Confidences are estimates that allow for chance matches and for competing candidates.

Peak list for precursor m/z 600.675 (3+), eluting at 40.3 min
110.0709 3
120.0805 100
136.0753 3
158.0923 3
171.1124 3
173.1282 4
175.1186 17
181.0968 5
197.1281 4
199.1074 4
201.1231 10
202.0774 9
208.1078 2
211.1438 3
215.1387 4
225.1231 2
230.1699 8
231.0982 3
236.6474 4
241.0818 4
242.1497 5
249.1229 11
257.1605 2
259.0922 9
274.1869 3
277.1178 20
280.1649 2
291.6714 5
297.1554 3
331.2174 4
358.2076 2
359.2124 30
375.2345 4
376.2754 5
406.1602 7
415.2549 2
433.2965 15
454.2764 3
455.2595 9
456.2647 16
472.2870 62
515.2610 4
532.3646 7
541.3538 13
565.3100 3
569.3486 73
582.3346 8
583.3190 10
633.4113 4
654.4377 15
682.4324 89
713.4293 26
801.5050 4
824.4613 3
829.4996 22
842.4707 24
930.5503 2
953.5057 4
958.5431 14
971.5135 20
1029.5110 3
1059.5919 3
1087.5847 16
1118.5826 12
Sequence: (+229.16)-EPLIFEEIQPTVR [almost certain, 99%]
Chemical formula: C80[13C]4H135N18[15N]O24
Matched intensity: 91%
Bond coverage: 11 of 12
Protein: succinate dehydrogenase (EU348_04610, A0A411DJG2)
Residues: 623-635
Observed mass: 1799.003 Da
Order not fixed by the main ion series: I8-Q9
Assignments: 175.12 is y1, 274.19 is y2, 375.23 is y3, 472.29 is y4, 236.65 is y4^2, 713.43 is y6, 842.47 is y7, 971.51 is y8, 1118.58 is y9, 359.21 is b1, 456.26 is b2, 569.35 is b3, 682.43 is b4, 829.50 is b5, 958.54 is b6, 1087.58 is b7, 158.09 is y1-NH3, 257.16 is y2-NH3, 358.21 is y3-NH3, 454.28 is y4-H2O, 455.26 is y4-NH3, 582.33 is y5-H2O, 583.32 is y5-NH3, 291.67 is y5-H2O^2, 824.46 is y7-H2O, 953.51 is y8-H2O, 331.22 is a1, 541.35 is a3, 654.44 is a4, 801.51 is a5, 930.55 is a6, 1059.59 is a7, 171.11 is internal-PT-CO, 173.13 is internal-TV-CO, 181.10 is internal-PT-H2O, 199.11 is internal-PT, 201.12 is internal-TV, 211.14 is internal-PL, 231.10 is internal-EE-CO, 241.08 is internal-EE-H2O, 242.15 is internal-IQ, 249.12 is internal-FE-CO, 259.09 is internal-EE, 277.12 is internal-FE, 406.16 is internal-FEE, 120.08 is Imm-F, 230.17 is cleaved tag

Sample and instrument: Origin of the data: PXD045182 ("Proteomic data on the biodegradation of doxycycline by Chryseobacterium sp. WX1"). Sample species: Chryseobacterium sp. P567. Experimental condition: strain: WX1; material: cells; time: 24 h; medium: doxycycline degradation medium. Proteolysis: trypsin. Peptides were fragmented with HCD and the spectra were recorded on Orbitrap Exploris 480.